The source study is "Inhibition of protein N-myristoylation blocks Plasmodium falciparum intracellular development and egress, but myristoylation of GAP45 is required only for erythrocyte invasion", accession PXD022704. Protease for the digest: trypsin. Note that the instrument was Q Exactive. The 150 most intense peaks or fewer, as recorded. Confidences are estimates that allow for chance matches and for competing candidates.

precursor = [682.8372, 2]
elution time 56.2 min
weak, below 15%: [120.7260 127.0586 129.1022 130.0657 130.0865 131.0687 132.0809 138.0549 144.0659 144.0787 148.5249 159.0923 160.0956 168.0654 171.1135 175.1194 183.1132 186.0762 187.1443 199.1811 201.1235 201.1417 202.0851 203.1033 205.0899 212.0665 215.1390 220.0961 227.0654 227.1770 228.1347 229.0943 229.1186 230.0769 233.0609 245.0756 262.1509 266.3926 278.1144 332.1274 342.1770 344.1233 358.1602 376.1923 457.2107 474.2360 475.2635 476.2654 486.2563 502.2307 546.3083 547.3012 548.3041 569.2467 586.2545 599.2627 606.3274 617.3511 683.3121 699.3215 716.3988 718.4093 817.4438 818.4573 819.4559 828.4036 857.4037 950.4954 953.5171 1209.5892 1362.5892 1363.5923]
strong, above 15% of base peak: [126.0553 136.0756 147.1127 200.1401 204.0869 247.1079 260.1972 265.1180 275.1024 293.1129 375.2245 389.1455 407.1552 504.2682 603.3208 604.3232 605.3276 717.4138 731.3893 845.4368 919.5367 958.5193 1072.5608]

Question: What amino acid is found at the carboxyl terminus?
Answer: Lysine, written K.

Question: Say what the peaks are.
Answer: 147.1127 is y_1 +K, 260.1972 is y_2 +L, 375.2245 is y_3 +D, 504.2682 is y_4 +E, 617.3511 is y_5 +L, 731.3893 is y_6 +N, 845.4368 is y_7 +N, 958.5193 is y_8 +I, 1072.5608 is y_9 +N, 293.1129 is b_2 +EY, 407.1552 is b_3 +N, 129.1022 is y_1-H2O, 130.0865 is y_1-NH3, 486.2563 is y_4-H2O, 828.4036 is y_7-NH3, 275.1024 is b_2-H2O, 389.1455 is b_3-H2O, 502.2307 is b_4-H2O, 265.1180 is a_2, 200.1401 is int NI-CO, 201.1235 is int DL-CO, 227.0654 is int ED-H2O, 228.1347 is int NI, 229.0943 is int NN, 229.1186 is int DL, 245.0756 is int ED, 278.1144 is int YN, 342.1770 is int NIN, 358.1602 is int LED, 136.0756 is imm. Y, 201.1417 is int NI-CO isotope

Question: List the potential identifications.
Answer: EYNINNLEDLK
Est. probability: 0.99
Lower-ranked matches: none found

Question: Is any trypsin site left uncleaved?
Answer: No site was missed.

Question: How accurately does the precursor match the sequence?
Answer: The m/z calculates to 682.8383, so the error is -1.5 ppm.

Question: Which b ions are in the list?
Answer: b2 and b3.